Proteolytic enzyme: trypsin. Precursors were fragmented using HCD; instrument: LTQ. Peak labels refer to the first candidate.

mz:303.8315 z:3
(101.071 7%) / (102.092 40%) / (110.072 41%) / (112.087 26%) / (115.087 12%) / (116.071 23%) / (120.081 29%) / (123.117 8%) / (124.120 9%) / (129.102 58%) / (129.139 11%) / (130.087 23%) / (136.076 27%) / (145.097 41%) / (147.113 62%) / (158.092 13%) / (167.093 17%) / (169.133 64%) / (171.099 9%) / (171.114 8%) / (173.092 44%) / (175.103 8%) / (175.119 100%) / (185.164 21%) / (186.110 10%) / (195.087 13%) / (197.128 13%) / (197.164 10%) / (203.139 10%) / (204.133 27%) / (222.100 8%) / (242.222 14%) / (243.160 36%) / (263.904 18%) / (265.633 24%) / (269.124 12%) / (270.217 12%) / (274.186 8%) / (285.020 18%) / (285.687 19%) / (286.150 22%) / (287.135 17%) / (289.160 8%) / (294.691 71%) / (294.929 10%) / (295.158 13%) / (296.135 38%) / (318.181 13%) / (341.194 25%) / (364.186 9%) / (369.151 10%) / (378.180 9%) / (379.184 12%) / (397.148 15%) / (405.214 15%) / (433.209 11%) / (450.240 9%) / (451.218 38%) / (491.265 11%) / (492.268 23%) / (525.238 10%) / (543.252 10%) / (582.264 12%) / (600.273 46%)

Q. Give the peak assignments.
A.
110.07	imm. H
129.10	y1-H2O
130.09	y1-NH3
147.11	y1
169.13	a2
171.10	y3 2+
197.13	b2
204.13	y2
341.19	y3
397.15	internal-GSDH
525.24	y5-H2O
543.25	y5
582.26	y6-H2O
600.27	y6

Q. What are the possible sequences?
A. PVLGSDHGK (0.99)